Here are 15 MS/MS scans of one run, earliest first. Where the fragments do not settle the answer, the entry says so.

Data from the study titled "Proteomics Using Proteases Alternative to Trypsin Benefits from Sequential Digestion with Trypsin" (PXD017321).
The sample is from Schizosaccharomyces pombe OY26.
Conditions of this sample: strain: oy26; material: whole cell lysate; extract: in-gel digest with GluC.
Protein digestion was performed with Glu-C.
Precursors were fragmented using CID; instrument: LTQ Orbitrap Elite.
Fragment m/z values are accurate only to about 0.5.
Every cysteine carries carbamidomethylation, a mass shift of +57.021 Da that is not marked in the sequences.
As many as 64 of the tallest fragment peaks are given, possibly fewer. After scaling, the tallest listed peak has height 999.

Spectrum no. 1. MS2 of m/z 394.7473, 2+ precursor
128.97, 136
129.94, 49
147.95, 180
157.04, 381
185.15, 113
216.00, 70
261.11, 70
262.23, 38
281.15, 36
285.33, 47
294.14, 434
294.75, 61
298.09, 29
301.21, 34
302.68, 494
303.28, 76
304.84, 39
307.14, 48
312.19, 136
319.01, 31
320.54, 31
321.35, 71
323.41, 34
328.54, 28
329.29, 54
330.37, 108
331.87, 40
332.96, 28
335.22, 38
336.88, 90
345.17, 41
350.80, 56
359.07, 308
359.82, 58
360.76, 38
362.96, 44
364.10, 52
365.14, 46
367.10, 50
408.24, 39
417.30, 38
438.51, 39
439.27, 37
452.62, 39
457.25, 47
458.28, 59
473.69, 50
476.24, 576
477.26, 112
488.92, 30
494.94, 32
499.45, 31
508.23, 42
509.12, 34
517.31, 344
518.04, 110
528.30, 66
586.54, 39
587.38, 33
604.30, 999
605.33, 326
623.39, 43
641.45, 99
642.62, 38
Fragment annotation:
147.95,y1
261.11,y2
476.24,y4
604.30,y5
302.68,y5^2+
359.07,y6^2+
185.15,b2
528.30,b5
641.45,b6
458.28,y4-H2O
623.39,b6-H2O
312.19,b6-H2O^2+
157.04,a2
477.26,y4 13C
605.33,y5 13C
642.62,b6 13C
Top candidate: AIKSKLE [90%]
Chemical formula: C35H65N9O11
Error: -0.4 ppm

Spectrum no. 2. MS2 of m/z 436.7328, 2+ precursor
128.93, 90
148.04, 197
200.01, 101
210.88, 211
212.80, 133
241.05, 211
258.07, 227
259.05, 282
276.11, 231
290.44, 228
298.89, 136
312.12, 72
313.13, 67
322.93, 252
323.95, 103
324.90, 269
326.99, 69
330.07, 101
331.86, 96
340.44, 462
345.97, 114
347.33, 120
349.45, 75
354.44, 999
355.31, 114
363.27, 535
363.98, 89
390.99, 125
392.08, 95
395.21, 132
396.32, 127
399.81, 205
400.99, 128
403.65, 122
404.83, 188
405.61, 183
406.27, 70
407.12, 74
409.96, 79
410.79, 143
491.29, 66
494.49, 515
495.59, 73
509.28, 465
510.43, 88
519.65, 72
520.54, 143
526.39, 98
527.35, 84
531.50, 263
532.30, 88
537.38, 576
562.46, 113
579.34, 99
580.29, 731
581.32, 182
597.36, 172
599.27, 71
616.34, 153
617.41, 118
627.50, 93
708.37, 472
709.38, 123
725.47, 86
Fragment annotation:
148.04,y1
276.11,y2
347.33,y3
616.34,y5
526.39,b4
597.36,b5
725.47,b6
363.27,b6^2+
258.07,y2-H2O
259.05,y2-NH3
599.27,y5-NH3
395.21,b3-H2O
509.28,b4-NH3
579.34,b5-H2O
580.29,b5-NH3
708.37,b6-NH3
510.43,b4-NH3 13C
581.32,b5-NH3 13C
709.38,b6-NH3 13C
Top candidate: QQRIAQE [75%]

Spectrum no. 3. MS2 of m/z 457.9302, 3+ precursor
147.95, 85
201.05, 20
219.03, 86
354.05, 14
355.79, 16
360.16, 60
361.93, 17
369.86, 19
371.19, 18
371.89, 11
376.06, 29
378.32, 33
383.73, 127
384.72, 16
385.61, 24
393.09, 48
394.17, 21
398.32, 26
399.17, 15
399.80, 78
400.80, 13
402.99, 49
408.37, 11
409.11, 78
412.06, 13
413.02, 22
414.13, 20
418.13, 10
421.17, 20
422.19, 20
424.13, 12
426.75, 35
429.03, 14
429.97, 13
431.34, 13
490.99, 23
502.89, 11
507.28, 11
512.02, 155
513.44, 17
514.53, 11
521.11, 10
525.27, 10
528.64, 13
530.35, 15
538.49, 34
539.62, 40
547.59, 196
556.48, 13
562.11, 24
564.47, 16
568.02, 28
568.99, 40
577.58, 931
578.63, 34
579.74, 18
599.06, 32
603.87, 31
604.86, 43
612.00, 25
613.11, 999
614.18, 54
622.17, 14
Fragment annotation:
147.95,y1
219.03,y2
398.32,b3
512.02,b9^2+
577.58,b10^2+
613.11,b11^2+
Top candidate: RLKQSKPALMAE [95%]
Chemical formula: C59H106N18O17S
Error: -1.2 ppm

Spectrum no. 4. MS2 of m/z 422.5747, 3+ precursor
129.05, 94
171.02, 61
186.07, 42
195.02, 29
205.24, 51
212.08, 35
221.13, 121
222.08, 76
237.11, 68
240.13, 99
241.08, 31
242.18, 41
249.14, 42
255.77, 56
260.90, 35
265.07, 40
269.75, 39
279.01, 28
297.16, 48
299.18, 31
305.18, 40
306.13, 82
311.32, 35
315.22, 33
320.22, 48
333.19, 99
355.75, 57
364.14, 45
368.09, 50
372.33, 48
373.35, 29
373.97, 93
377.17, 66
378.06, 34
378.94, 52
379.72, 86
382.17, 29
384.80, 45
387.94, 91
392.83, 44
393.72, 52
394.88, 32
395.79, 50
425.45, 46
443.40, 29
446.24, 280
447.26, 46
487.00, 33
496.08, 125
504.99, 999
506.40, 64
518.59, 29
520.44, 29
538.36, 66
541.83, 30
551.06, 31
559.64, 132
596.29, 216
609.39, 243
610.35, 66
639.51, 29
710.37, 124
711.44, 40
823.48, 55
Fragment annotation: no assignments
Top candidate: not identified

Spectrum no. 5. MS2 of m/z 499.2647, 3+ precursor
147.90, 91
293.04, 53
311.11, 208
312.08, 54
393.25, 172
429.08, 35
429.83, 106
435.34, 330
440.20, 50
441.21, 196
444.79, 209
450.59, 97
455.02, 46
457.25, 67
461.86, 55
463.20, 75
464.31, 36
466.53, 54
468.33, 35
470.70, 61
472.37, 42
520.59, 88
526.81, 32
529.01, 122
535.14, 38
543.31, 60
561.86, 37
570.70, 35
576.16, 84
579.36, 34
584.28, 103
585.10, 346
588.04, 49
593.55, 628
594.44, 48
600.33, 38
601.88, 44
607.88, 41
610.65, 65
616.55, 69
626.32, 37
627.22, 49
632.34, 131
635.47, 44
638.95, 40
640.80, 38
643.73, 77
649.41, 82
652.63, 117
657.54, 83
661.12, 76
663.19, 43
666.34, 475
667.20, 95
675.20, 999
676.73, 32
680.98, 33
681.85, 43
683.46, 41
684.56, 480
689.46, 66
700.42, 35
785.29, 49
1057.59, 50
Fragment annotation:
147.90,y1
311.11,y2
440.20,y3
640.80,y10^2+
684.56,y11^2+
457.25,b4
700.42,b6
529.01,b9^2+
593.55,b10^2+
675.20,b11^2+
293.04,y2-H2O
450.59,b11^3+ or y11-H2O^3+
520.59,y8^2+ or b9-NH3^2+
584.28,y9^2+ or b10-H2O^2+
666.34,b11-H2O^2+ or b11-NH3^2+
Top candidate: KSLKGWKEVEYE [98%]
Chemical formula: C69H106N16O21
Error: +0.3 ppm

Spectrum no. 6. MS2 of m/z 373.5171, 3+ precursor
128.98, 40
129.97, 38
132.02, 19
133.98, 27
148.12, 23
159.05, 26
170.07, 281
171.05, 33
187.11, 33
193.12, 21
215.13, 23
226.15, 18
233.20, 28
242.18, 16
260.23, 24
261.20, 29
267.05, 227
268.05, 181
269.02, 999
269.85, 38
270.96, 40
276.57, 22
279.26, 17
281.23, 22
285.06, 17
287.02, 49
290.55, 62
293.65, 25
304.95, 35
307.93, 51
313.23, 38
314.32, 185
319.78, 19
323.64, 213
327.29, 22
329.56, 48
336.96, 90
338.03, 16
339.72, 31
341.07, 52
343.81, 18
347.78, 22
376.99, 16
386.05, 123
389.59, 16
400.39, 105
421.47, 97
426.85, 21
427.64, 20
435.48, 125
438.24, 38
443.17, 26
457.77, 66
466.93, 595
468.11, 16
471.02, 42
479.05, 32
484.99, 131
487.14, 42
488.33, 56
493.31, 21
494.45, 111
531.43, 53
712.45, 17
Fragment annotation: no assignments
Top candidate: unidentified

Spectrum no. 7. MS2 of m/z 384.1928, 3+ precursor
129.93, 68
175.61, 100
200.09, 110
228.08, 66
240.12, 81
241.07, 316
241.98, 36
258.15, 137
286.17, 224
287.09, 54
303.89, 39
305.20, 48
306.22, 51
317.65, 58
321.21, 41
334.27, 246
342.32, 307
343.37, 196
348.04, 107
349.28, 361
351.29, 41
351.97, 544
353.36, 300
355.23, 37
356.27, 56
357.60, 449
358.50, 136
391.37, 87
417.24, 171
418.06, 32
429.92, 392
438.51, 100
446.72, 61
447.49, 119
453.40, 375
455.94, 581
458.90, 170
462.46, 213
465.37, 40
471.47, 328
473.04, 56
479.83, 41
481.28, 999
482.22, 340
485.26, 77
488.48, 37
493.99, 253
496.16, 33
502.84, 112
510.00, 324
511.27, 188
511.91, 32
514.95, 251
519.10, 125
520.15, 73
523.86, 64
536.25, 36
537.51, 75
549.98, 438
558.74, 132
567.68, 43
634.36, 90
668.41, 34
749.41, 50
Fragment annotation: no assignments
Top candidate: not identified

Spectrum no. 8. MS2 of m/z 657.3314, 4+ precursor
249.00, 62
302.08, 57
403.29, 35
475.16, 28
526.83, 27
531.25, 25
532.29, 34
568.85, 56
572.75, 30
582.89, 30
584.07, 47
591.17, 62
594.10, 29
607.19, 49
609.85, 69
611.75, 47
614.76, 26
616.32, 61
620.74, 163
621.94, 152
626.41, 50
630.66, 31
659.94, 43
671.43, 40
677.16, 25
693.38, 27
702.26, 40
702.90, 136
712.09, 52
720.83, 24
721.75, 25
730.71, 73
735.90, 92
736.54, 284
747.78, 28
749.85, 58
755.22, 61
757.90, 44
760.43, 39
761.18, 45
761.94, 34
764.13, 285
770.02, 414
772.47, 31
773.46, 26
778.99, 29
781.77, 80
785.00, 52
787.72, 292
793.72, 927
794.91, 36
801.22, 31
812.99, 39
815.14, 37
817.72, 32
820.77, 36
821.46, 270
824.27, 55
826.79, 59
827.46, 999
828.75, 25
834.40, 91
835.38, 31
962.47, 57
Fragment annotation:
249.00,y2
671.43,b5
834.40,b6
962.47,b7
770.02,b19^3+
793.72,b20^3+
827.46,b21^3+
835.38,b6 13C
Top candidate: SQRLWYKTCQAVIARDQTTATE [98%]
Chemical formula: C112H180N34O37S
Error: -0.2 ppm

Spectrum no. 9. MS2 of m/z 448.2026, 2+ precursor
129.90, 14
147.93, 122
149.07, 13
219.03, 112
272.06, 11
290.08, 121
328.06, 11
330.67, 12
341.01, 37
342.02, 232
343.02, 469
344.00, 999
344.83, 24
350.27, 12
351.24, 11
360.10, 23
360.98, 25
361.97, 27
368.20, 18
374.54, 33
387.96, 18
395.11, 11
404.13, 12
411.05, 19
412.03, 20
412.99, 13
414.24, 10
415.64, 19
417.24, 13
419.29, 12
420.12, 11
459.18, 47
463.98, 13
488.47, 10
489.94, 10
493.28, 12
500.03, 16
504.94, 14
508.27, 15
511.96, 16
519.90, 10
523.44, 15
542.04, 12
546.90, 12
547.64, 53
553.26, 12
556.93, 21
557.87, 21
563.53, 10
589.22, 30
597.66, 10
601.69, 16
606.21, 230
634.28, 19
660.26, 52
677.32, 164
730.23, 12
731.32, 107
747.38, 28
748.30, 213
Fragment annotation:
147.93,y1
219.03,y2
290.08,y3
459.18,b4
606.21,b5
677.32,b6
748.30,b7
589.22,b5-NH3
660.26,b6-NH3
731.32,b7-NH3
360.10,a3
Top candidate: LNCAFAAE [90%]
Chemical formula: C38H58N10O13S
Error: +0.1 ppm

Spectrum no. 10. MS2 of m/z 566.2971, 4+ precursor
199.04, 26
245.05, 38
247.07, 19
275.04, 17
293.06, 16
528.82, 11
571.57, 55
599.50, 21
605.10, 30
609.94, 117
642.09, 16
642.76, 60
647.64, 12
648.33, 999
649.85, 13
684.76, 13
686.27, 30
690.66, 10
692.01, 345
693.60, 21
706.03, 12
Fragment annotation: no assignments
Top candidate: none found

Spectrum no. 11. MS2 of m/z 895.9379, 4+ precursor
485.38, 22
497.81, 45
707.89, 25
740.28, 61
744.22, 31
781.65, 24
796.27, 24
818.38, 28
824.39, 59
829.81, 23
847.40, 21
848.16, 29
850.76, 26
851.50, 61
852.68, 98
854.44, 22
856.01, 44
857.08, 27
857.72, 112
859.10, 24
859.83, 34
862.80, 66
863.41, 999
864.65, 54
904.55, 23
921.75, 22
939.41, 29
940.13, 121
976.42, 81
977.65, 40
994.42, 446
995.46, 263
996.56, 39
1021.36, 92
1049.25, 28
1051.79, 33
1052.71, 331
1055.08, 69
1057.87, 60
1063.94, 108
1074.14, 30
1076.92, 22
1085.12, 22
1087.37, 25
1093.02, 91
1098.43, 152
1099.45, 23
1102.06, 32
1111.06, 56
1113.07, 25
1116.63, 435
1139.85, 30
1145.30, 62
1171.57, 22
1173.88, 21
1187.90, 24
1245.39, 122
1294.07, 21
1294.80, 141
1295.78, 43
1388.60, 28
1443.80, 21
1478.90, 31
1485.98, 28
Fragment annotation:
994.42,y10
1294.80,y13
1478.90,y15
852.68,y17^2+
1063.94,y31^3+
1187.90,b23^2+
863.41,b25^3+
1093.02,b32^3+
1116.63,b33^3+
976.42,y10-H2O
995.46,y10 13C
1295.78,y13 13C
Top candidate: GTSFPGLPYHSSKGNLYAPQPSSNVPTKFTGGASE [90%]
Chemical formula: C160H238N42O52
Error: -1.3 ppm

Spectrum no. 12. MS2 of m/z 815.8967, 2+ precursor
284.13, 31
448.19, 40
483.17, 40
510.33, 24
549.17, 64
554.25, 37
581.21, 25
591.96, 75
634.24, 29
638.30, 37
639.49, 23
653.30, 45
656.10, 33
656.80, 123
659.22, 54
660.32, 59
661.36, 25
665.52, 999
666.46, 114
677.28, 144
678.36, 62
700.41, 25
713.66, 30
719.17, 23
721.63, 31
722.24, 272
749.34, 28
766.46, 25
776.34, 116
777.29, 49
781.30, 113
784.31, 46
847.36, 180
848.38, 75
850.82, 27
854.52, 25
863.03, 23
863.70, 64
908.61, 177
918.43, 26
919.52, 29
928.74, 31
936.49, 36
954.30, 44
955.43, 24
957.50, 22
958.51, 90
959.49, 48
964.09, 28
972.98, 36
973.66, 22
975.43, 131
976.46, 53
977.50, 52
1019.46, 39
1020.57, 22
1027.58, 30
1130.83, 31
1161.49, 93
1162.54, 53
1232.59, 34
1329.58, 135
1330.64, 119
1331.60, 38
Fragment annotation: no assignments
Top candidate: unknown

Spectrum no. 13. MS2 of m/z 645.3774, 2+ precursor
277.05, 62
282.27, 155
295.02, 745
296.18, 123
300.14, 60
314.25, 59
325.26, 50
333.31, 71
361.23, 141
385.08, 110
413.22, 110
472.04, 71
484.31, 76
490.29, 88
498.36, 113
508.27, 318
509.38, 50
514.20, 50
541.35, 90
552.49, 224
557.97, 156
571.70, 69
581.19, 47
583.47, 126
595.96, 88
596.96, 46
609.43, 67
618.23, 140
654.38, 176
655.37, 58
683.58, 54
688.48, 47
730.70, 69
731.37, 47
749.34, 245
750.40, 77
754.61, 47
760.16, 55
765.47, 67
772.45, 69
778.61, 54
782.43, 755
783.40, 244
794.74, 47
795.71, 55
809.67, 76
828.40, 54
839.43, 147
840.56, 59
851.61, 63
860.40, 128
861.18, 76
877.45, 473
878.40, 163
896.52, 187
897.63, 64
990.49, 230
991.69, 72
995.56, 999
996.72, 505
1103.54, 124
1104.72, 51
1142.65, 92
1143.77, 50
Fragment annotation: no assignments
Top candidate: not identified

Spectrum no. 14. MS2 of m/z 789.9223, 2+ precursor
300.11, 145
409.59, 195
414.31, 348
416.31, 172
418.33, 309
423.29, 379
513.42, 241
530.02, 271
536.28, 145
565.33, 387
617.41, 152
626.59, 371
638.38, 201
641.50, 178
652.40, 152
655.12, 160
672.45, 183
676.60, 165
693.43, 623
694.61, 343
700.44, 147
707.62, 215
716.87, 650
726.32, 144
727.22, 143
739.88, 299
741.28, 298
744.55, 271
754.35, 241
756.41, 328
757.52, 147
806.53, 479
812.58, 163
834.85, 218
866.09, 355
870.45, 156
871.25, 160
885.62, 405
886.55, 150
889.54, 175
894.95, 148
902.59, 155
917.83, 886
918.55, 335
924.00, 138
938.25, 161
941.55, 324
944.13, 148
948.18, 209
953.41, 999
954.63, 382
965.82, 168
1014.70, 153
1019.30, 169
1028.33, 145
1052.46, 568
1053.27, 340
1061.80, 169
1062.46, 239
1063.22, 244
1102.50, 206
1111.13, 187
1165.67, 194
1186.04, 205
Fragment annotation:
418.33,y3
565.33,y4
693.43,y5
806.53,y6
953.41,y7
1052.46,y8
1165.67,y9
414.31,b3
626.59,b5
1014.70,b8
694.61,y5 13C
1053.27,y8 13C
Top candidate: IWNIVFIQFNRE [98%]
Chemical formula: C76H111N19O18
Error: -3.4 ppm

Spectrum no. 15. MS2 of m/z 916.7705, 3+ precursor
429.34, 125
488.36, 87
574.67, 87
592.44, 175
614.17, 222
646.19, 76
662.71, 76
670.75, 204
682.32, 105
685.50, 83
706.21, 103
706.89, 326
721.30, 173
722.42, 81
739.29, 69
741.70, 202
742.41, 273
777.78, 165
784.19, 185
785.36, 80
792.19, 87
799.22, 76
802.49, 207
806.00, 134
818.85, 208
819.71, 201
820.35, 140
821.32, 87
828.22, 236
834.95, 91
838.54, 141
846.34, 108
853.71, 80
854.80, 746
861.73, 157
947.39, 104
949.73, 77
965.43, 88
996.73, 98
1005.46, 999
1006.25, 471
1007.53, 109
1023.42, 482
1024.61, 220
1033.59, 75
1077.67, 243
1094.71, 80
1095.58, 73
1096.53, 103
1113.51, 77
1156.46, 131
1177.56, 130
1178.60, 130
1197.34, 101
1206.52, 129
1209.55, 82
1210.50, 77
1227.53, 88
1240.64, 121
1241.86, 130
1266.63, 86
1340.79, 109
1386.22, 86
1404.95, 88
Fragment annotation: no assignments
Top candidate: no reliable match